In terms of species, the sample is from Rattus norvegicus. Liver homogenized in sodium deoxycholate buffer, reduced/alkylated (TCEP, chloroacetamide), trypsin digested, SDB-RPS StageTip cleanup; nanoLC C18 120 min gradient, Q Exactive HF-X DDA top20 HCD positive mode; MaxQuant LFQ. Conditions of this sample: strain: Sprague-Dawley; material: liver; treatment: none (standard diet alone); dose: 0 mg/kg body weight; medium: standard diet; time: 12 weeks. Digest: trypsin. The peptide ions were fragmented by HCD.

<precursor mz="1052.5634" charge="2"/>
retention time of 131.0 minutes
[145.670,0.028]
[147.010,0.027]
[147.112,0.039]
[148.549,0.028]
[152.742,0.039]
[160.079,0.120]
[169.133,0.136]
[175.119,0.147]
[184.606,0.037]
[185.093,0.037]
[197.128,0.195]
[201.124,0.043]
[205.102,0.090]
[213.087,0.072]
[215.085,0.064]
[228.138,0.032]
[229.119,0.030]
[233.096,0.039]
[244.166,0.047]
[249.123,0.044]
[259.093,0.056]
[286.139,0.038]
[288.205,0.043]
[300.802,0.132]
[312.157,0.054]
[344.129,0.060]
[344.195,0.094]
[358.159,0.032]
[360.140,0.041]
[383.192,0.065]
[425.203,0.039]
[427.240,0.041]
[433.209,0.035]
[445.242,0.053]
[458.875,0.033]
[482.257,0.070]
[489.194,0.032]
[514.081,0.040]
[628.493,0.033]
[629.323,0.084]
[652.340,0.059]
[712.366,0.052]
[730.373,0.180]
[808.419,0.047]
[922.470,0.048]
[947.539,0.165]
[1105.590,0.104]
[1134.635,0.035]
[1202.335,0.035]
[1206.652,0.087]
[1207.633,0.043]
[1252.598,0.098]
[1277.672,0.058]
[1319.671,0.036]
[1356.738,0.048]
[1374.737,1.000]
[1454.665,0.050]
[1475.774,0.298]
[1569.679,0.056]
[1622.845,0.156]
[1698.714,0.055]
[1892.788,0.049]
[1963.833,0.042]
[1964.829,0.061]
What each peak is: 175.12 y1, 652.34 y6, 947.54 y9, 1105.59 y11, 1206.65 y12, 1277.67 y13, 1374.74 y14, 1475.77 y15, 1622.85 y16, 286.14 b3, 383.19 b4, 482.26 b5, 629.32 b6, 730.37 b7, 1356.74 y14-H2O, 712.37 b7-H2O, 169.13 internal-PV-CO, 185.09 internal-DP-CO, 197.13 internal-PV, 201.12 internal-LS, 213.09 internal-DP, 229.12 internal-LD, 249.12 internal-FT, 312.16 internal-DPV, 344.20 internal-PVF, 445.24 internal-PVFT
Interpretation: GLDPVFTPATGTPVVGGLSYR
Chance of being right: 99%
Monoisotopic mass: 2103.1001 Da
Explained intensity: 64%
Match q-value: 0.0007
From protein: Arginase-1 (Arg1, P07824)
Residues: 235-255
Taxon: Rattus norvegicus